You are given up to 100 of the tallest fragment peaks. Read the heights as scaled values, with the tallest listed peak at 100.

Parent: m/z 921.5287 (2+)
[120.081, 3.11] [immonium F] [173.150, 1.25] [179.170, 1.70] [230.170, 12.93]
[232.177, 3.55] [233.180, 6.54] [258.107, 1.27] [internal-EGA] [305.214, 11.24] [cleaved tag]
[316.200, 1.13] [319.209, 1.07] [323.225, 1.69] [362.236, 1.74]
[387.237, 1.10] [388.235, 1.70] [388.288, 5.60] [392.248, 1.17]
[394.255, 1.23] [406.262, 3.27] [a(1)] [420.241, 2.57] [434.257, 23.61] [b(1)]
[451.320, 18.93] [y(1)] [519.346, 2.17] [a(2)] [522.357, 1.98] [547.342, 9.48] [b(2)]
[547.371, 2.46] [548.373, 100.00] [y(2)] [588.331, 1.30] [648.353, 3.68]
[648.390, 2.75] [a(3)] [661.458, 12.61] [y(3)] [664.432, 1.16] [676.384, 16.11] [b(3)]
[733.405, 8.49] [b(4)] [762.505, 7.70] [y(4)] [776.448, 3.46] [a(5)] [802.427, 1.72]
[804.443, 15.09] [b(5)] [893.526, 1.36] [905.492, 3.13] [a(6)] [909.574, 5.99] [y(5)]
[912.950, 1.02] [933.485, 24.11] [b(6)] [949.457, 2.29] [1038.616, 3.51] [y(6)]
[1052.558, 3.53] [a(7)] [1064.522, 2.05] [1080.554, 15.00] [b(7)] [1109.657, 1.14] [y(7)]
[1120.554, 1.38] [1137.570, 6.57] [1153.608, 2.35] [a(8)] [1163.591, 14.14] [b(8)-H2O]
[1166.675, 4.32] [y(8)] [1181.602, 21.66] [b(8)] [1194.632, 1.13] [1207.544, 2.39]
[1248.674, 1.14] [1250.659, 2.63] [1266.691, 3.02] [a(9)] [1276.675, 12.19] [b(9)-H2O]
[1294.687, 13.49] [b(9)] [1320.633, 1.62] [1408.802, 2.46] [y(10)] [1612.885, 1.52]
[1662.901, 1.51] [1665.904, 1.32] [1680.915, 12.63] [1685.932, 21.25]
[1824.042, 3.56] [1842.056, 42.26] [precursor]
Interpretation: [+304.2071]-ELEGAEFTLPK[+304.2071] (prob. 0.99)
Modified residues: a TMTpro tag on the N-terminus and a TMTpro tag on K11
Chemical formula: C72[13C]14H138N14[15N]4O25
Monoisotopic mass: 1841.0432 Da
Mass error: -0.2 ppm
Protein: Ferredoxin-2, mitochondrial (FDX2, A0A9F5MW96)
Protein positions: 146-156
Protein's organism: Python bivittatus

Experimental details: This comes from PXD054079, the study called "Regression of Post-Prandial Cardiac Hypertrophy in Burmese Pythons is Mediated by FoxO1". Species sampled: Python bivittatus. Experimental condition: material: heart ventricle tissue; mixed: pooled feeding timepoints (TMT multiplex). enzyme=trypsin. For these measurements the instrument was Q Exactive HF-X. Where isotope peaks gave a fragment's charge, it was converted to its singly charged m/z.